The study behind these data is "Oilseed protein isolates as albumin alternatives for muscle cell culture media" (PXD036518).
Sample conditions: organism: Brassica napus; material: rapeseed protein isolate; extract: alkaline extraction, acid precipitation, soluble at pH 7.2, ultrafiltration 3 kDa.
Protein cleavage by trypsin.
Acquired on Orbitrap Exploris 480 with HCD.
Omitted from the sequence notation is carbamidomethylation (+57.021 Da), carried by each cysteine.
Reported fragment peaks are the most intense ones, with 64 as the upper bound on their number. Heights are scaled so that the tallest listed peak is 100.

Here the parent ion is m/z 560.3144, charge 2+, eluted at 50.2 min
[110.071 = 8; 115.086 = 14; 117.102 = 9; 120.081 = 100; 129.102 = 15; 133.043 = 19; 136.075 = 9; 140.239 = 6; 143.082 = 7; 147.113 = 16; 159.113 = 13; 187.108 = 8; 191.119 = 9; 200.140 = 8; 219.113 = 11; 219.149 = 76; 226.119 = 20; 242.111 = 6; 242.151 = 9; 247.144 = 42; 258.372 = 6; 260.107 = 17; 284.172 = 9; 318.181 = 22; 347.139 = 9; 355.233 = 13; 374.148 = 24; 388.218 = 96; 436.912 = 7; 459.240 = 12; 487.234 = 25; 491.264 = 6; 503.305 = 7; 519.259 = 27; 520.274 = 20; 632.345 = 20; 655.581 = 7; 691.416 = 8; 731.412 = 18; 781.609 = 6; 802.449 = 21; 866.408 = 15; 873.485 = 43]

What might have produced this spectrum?
  VFAAVLMPGSK (prob. 0.99)

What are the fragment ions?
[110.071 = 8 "n/a"; 115.086 = 14 "internal AA-CO"; 117.102 = 9 "n/a"; 120.081 = 100 "Imm-F"; 129.102 = 15 "y1-H2O"; 133.043 = 19 "n/a"; 136.075 = 9 "n/a"; 140.239 = 6 "n/a"; 143.082 = 7 "internal AA"; 147.113 = 16 "y1"; 159.113 = 13 "n/a"; 187.108 = 8 "n/a"; 191.119 = 9 "internal FA-CO"; 200.140 = 8 "n/a"; 219.113 = 11 "internal FA"; 219.149 = 76 "a2"; 226.119 = 20 "n/a"; 242.111 = 6 "n/a"; 242.151 = 9 "internal AAV"; 247.144 = 42 "b2"; 258.372 = 6 "n/a"; 260.107 = 17 "n/a"; 284.172 = 9 "n/a"; 318.181 = 22 "b3"; 347.139 = 9 "n/a"; 355.233 = 13 "internal AAVL"; 374.148 = 24 "n/a"; 388.218 = 96 "y4"; 436.912 = 7 "n/a"; 459.240 = 12 "n/a"; 487.234 = 25 "n/a"; 491.264 = 6 "n/a"; 503.305 = 7 "n/a"; 519.259 = 27 "y5"; 520.274 = 20 "n/a"; 632.345 = 20 "y6"; 655.581 = 7 "n/a"; 691.416 = 8 "n/a"; 731.412 = 18 "y7"; 781.609 = 6 "n/a"; 802.449 = 21 "y8"; 866.408 = 15 "n/a"; 873.485 = 43 "y9"]

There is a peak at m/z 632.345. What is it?
That peak, m/z 632.345, is y6: the last 6 residues (LMPGSK), charge 1+.

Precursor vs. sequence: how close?
Error -1.4 ppm vs. calculated m/z 560.3152.